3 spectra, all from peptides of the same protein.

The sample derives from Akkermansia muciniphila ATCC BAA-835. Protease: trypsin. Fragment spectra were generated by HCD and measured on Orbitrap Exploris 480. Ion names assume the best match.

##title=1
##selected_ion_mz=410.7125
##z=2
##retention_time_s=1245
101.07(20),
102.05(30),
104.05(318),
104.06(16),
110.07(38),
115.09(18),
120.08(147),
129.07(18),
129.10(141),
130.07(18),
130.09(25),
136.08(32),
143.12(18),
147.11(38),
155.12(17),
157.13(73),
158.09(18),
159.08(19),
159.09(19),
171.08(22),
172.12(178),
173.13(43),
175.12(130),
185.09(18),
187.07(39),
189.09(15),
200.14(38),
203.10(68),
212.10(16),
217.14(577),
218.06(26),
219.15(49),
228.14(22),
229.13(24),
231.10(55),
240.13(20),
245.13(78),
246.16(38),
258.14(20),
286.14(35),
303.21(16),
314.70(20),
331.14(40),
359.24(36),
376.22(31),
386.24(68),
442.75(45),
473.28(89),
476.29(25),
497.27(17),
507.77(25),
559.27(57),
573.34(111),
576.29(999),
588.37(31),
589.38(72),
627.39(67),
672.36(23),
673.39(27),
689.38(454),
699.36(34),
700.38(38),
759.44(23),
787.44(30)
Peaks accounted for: 175.12 [y1]; 246.16 [y2]; 359.24 [y3]; 473.28 [y4]; 576.29 [y5]; 689.38 [y6]; 245.13 [b2]; 158.09 [y1-NH3]; 229.13 [y2-NH3]; 559.27 [y5-NH3]; 217.14 [a2]; 200.14 [int(NL-CO)]; 218.06 [int(CN)]; 228.14 [int(NL)]; 331.14 [int(LCN)]; 104.05 [M immonium]
Shortlist:
1) MLCNLAR, very high, 99%

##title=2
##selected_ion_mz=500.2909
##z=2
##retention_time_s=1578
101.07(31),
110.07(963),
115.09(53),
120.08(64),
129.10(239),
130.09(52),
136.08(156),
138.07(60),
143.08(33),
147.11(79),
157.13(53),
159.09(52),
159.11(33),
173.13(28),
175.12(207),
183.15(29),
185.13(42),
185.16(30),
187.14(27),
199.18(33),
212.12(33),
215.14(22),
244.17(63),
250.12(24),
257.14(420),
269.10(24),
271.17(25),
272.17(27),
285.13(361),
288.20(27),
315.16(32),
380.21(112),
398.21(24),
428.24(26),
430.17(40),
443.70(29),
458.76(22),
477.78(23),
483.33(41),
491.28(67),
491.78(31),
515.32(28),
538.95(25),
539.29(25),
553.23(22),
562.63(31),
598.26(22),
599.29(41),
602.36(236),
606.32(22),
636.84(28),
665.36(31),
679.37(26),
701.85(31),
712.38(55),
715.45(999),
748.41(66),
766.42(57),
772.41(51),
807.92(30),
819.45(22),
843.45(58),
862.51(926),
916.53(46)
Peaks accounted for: 175.12 [y1]; 288.20 [y2]; 602.36 [y5]; 715.45 [y6]; 862.51 [y7]; 285.13 [b2]; 398.21 [b3]; 599.29 [b5]; 712.38 [b6]; 271.17 [y2-NH3]; 380.21 [b3-H2O]; 257.14 [a2]; 491.28 [precursor-H2O++]; 491.78 [precursor-NH3++]; 110.07 [H immonium]; 120.08 [F immonium]
Shortlist:
1) HFLSNILR, very high, 99%

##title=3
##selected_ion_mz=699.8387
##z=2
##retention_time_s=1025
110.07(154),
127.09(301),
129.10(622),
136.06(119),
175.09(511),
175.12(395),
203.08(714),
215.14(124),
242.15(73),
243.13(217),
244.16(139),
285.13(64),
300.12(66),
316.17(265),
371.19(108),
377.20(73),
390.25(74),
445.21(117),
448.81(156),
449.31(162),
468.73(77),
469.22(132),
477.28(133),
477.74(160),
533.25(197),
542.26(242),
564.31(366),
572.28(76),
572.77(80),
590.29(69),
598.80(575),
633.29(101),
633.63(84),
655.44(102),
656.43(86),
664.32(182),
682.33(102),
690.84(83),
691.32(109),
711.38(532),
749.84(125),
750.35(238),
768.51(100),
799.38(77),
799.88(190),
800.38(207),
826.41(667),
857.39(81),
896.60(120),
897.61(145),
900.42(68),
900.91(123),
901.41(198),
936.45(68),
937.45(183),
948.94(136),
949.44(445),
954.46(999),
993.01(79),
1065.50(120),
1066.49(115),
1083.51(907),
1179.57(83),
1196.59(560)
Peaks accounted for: 175.12 [y1]; 390.25 [y3]; 477.28 [y4]; 564.31 [y5]; 711.38 [y6]; 826.41 [y7]; 954.46 [y8]; 477.74 [y8++]; 1083.51 [y9]; 542.26 [y9++]; 1196.59 [y10]; 598.80 [y10++]; 664.32 [y11++]; 203.08 [b2]; 316.17 [b3]; 445.21 [b4]; 936.45 [y8-H2O]; 468.73 [y8-H2O++]; 469.22 [y8-NH3++]; 1065.50 [y9-H2O]; 1066.49 [y9-NH3]; 533.25 [y9-H2O++]; 1179.57 [y10-NH3]; 590.29 [y10-NH3++]; 175.09 [a2]; 690.84 [precursor-H2O++]; 215.14 [int(LE-CO)]; 243.13 [int(LE)]; 371.19 [int(LEQ)]
Shortlist:
1) AMLEQDFSSSKR, very high, 99%

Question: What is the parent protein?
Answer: Cardiolipin synthase (Amuc_2033, B2UP72).

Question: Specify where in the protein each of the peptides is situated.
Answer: HFLSNILR (211-218), AMLEQDFSSSKR (446-457), MLCNLAR (472-478).

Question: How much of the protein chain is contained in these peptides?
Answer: Together they cover 27 out of 484 residues (6%).